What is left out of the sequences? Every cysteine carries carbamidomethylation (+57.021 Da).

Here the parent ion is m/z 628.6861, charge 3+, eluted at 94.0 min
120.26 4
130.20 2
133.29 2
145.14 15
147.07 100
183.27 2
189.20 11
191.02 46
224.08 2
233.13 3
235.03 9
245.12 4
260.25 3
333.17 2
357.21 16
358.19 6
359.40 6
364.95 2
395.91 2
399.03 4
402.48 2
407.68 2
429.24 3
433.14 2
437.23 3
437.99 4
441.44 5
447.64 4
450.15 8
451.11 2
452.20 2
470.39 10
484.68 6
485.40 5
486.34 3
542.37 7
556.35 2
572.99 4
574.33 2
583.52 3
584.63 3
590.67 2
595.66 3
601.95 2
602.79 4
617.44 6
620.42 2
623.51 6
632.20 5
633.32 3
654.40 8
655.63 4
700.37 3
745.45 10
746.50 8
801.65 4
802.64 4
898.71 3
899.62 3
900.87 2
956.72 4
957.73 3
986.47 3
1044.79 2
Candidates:
1. AFEHFLPSGPFAILPLK (99%)
Mods: none
Elemental formula: C94H138N20O21
Calculated mass: 1883.0345 Da
Precursor mass error: +1.0 ppm
Matched intensity: 53%
Backbone bonds with an ion: 11 of 16
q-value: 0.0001
Protein's organism: Methylorubrum extorquens
Observed mass: 1883.036 Da
Order not shown by the fragments: A1-H4, P7-G9
Explained peaks: y1 147.07, y2 260.25, y3 357.21, y4 470.39, y5 583.52, y6 654.40, y8^2 450.15, y13^2 700.37, b5 632.20, b6 745.45, b9 986.47, b10^2 542.37, a2 191.02

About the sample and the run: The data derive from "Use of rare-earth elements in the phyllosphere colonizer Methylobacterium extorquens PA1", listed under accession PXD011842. Derived from Methylorubrum extorquens PA1. Sample conditions: strain: PA1; material: bacterial cells; setting: in planta (Arabidopsis thaliana phyllosphere). Proteolysis was carried out with trypsin. These are HCD spectra acquired on Orbitrap Fusion. Expect fragment mass errors of up to 0.5 m/z.